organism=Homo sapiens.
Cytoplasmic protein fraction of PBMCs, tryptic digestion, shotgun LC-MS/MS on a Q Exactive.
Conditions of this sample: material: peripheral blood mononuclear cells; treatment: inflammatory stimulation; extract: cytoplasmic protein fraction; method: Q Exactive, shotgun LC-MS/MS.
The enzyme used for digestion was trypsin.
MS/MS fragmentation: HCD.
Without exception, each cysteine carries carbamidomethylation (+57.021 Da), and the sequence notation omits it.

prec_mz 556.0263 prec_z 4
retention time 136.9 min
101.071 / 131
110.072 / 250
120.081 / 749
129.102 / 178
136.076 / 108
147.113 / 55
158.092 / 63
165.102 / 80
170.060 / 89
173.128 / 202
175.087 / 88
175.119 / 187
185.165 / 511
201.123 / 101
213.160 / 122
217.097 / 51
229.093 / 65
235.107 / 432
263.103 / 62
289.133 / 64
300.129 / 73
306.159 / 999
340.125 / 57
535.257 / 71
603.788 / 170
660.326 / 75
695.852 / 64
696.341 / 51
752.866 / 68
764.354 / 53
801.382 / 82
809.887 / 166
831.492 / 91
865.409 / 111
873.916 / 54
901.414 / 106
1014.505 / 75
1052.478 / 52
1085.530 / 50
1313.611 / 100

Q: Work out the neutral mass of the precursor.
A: In daltons, 2220.076, from (m/z − 1.00728) × 4.

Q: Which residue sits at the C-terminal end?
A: R, arginine.

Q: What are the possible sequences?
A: VLDFQNNAIHYISREDMR, probability 99%

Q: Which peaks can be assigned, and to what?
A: 101.071 -> immonium Q | 110.072 -> immonium H | 120.081 -> immonium F | 136.076 -> immonium Y | 158.092 -> y1-NH3 | 173.128 -> int. IS-CO | 175.119 -> y1 | 185.165 -> a2 | 201.123 -> int. IS | 213.160 -> b2 | 229.093 -> int. NN | 235.107 -> int. DF-CO | 263.103 -> int. DF | 289.133 -> y2-NH3 | 300.129 -> int. NNA | 306.159 -> y2 | 535.257 -> y8++ | 603.788 -> y9++ | 660.326 -> y10++ | 695.852 -> y11++ | 752.866 -> y12++ | 801.382 -> y13-NH3++ | 809.887 -> y13++ | 865.409 -> y14-NH3++ | 873.916 -> y14++ | 1052.478 -> y8-NH3

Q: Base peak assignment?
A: m/z 306.159 is y2: the last 2 residues (MR), charge 1+.